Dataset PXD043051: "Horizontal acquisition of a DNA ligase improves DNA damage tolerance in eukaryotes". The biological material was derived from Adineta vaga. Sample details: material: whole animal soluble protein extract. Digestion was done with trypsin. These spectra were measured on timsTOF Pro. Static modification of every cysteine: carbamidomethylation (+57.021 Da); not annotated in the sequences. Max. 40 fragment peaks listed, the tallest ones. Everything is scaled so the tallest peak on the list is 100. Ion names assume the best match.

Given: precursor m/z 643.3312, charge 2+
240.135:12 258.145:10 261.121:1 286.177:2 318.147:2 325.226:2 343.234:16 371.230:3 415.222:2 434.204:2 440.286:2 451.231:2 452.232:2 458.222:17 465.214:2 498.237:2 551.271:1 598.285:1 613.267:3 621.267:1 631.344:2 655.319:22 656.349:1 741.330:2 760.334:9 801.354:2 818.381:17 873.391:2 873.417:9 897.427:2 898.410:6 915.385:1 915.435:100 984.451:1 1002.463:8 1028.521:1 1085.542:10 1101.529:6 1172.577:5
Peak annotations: 915.435 y7 | 655.319 y5 | 458.222 y7^2 | 818.381 y6 | 343.234 a4 | 240.135 b3-H2O | 1085.542 y9 | 258.145 b3 | 898.410 y7-NH3 | 1172.577 y10 | 371.230 b4 | 318.147 int PYG | 451.231 y3 | 897.427 y7-H2O | 801.354 y6-NH3 | 631.344 b6 | 465.214 int PYGF | 434.204 y3-NH3 | 1028.521 y8 | 261.121 int PY
Candidate: LSGLPYGFFER, confident
Calculated monoisotopic mass: 1284.6503 Da | Explained intensity: 80% | Backbone bonds with an ion: 7 of 10 | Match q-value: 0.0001 | Order taken from the database: G7-F8, F9-R11